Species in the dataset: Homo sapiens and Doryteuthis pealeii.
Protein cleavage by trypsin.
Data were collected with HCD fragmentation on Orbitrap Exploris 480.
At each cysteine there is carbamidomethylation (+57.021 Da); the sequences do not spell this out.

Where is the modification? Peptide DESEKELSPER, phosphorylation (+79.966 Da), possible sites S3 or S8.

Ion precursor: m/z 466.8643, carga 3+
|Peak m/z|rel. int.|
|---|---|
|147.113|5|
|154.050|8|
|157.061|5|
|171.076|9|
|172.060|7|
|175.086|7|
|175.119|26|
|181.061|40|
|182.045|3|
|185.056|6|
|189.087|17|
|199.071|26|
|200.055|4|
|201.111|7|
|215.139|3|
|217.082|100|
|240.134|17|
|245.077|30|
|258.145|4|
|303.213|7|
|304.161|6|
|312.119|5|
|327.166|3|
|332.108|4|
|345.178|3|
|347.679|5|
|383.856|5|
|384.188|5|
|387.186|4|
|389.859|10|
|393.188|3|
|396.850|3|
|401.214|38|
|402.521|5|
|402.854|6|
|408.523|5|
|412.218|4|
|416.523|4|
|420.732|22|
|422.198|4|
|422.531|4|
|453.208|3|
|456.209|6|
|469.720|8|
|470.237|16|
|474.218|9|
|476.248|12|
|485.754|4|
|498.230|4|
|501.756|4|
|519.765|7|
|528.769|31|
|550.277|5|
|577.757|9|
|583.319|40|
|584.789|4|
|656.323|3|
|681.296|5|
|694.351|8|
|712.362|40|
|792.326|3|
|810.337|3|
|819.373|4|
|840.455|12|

Placement on S8 fits b3 at 332.108, y7^2+ at 469.720 and y5 at 681.296; placement on S3 does not. S8 bears the modification, and the peptide is DESEKELS[+79.9663]PER.

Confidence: 0.99
Fragment ions: y1 at 175.119 | y3^2+ at 201.111 | a2 at 217.082 | int. EK-H2O at 240.134 | b2 at 245.077 | int. EK at 258.145 | y2 at 304.161 | int. SEK-H2O at 327.166 | b3 at 332.108 | int. SEK at 345.178 | y3-NH3 at 384.188 | int. EKE at 387.186 | y3 at 401.214 | y7-H3PO4^2+ at 420.732 | y7^2+ at 469.720 | y4-H3PO4 at 470.237 | int. ESEK at 474.218 | y9-H3PO4^2+ at 528.769 | y9^2+ at 577.757 | y5-H3PO4 at 583.319 | y5 at 681.296 | y6-H3PO4 at 712.362 | y6-H2O at 792.326 | y6 at 810.337 | y7-H3PO4 at 840.455